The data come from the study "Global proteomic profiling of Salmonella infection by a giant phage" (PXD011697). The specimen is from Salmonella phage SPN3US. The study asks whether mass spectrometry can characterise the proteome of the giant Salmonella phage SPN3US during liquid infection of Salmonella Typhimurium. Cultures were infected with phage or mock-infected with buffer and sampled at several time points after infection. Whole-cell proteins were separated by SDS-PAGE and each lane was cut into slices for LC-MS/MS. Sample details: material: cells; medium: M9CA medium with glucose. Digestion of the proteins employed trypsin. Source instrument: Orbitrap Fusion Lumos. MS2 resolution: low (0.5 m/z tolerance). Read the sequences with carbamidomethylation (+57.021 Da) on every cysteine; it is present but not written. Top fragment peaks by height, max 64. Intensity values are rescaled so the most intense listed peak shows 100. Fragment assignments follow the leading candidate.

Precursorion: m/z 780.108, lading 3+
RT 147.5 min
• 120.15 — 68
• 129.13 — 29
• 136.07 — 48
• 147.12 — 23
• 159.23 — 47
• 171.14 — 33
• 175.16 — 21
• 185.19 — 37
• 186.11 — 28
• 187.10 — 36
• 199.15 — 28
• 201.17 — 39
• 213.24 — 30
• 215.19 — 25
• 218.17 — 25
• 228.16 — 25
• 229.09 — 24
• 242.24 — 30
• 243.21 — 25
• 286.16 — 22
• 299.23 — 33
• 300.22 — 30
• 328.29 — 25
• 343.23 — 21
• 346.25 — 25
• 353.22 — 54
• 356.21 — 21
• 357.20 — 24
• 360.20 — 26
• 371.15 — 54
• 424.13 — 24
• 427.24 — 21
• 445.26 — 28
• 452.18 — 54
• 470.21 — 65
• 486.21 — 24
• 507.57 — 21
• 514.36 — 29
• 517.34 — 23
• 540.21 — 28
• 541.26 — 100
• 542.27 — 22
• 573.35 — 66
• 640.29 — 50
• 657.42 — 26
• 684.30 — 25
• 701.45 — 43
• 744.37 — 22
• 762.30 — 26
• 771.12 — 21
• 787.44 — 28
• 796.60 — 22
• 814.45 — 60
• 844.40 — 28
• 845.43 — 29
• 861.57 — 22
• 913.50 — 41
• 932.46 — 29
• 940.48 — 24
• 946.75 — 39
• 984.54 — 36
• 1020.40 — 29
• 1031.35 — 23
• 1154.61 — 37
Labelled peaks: y1 +K at 147.12 | y2 +A at 218.17 | y3 +Q at 346.25 | y4 +V at 445.26 | y6 +GA at 573.35 | y7 +Q at 701.45 | y8 +I at 814.45 | y9 +V at 913.50 | y10 +A at 984.54 | y12 +GL at 1154.61 | b4 at 371.15 | b5 +V at 470.21 | b6 +A at 541.26 | b7 +V at 640.29 | b8 +F at 787.44 | b9 +G at 844.40 | y1-H2O at 129.13 | y4-H2O at 427.24 | y7-NH3 at 684.30 | b5-H2O at 452.18 | a3 at 242.24 | Imm-F at 120.15 | b6 isotope at 542.27
Assignment: [Delta:H(2)C(2)]-AGDTVAVFGLGGIGLAVIQGAVQAK
Estimated confidence: 0.85
Other possibilities: none of these 0.15
Monoisotopic mass: 2337.3056 Da | Precursor neutral mass: 2337.302 Da